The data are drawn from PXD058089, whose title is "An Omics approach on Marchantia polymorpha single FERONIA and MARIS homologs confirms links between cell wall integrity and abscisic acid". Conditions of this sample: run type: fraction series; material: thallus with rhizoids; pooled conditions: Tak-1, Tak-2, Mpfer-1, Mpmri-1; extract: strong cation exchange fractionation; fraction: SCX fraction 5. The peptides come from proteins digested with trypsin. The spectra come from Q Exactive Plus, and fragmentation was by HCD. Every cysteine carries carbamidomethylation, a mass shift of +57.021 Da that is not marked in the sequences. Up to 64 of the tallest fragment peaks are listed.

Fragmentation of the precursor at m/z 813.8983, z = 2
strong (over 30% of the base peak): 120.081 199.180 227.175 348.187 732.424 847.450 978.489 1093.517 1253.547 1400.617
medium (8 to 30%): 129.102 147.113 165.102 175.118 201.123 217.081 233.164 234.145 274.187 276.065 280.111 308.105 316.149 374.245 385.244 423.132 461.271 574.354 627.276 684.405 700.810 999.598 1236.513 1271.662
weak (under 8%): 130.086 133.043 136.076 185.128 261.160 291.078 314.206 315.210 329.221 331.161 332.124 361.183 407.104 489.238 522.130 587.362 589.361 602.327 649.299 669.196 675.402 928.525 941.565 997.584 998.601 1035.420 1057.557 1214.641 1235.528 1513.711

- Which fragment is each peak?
  y1 = 147.11; y2 = 234.15; y3 = 348.19; y4 = 461.27; y5 = 574.35; y6 = 675.40; y7 = 732.42; y8 = 847.45; y9 = 978.49; y10 = 1093.52; y11 = 1253.55; y11²⁺ = 627.28; y12 = 1400.62; y12²⁺ = 700.81; y13 = 1513.71; b2 = 227.18; b3 = 374.25; b5 = 649.30; y1-H2O = 129.10; y1-NH3 = 130.09; y3-NH3 = 331.16; y11-H2O = 1235.53; y11-NH3 = 1236.51; b9-H2O = 1035.42; a2 = 199.18; int LF-CO = 233.16; int LF = 261.16; int CD = 276.07; int FC-CO = 280.11; int FC = 308.11; int GTLL = 385.24; int CDM = 407.10; int FCD = 423.13; int CDMD = 522.13; F immonium = 120.08; C(cam) immonium = 133.04

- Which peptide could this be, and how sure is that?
  ILFCDMDGTLLNSK
Conf.: 99%